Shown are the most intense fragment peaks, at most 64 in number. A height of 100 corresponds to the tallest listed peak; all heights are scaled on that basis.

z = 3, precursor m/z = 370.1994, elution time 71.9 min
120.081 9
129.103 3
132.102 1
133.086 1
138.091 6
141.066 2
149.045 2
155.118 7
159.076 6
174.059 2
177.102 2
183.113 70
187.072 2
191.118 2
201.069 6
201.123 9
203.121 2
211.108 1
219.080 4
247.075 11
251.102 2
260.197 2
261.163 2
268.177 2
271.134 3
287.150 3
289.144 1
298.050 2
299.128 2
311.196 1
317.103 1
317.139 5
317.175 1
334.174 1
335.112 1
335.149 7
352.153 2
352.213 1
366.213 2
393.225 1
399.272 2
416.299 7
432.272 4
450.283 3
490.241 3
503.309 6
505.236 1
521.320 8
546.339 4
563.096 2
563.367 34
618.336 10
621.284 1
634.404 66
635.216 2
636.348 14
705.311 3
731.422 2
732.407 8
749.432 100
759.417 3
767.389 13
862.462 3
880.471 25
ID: EVMDAFRKI
Conf.: confident, 99%
Next best: none found
Modified residues: none; Molecular formula: C49H81N13O14S; Monoisotopic mass: 1107.5747 Da; Precursor error: +1.5 ppm; Observed mass: 1107.576 Da
Fragment assignments: y(1) = 132.10; y(2) = 260.20; y(3) = 416.30; y(4) = 563.37; y(5) = 634.40; y(6) = 749.43; y(7) = 880.47; y(3)-NH3 = 399.27; y(4)-NH3 = 546.34; y(6)-H2O = 731.42; y(6)-NH3 = 732.41; y(6)-H2O^2+ = 366.21; y(7)-H2O = 862.46; b(2)-H2O = 211.11; a(2) = 201.12; internal DA-CO = 159.08; internal DA = 187.07; internal MD-CO = 219.08; internal MD = 247.08; internal FRK = 432.27; internal DAFR = 490.24; internal AFRK = 503.31; imm(F) = 120.08

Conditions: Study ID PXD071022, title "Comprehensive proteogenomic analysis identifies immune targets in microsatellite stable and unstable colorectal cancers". The specimen is from Homo sapiens. The samples were not digested with a protease. These spectra were measured on Orbitrap Ascend.